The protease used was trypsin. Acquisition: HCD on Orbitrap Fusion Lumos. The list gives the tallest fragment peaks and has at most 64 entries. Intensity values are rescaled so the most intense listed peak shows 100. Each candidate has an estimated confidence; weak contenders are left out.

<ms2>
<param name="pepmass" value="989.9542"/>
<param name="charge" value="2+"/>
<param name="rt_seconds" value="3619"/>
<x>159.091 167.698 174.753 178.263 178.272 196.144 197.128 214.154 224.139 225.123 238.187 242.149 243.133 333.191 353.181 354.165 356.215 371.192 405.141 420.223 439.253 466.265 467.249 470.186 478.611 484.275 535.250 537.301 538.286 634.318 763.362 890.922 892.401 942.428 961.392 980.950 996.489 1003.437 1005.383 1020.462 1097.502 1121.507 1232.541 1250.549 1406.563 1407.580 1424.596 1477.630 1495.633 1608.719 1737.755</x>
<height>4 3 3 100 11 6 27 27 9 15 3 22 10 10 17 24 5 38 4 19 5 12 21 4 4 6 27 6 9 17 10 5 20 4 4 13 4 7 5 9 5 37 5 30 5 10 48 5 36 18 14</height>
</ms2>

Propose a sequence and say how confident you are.
1) QLELAC(+71.04)ETQEEVDSWK (fairly high)

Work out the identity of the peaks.
y2: 333.191
y3: 420.223
y4: 535.250
y5: 634.318
y6: 763.362
y7: 892.401
y8: 1020.462
y9: 1121.507
y10: 1250.549
y11: 1424.596
y12: 1495.633
y13: 1608.719
y14: 1737.755
b2: 242.149
b3: 371.192
b4: 484.275
y8-NH3: 1003.437
y10-H2O: 1232.541
y11-NH3: 1407.580
y12-H2O: 1477.630
b2-H2O: 224.139
b2-NH3: 225.123
b3-H2O: 353.181
b3-NH3: 354.165
b4-H2O: 466.265
b4-NH3: 467.249
b5-H2O: 537.301
b5-NH3: 538.286
b8-NH3: 942.428
a2: 214.154
prec-H2O(2+): 980.950
internal LE: 243.133
internal LEL: 356.215
internal C(+71.04)ET: 405.141
imm W: 159.091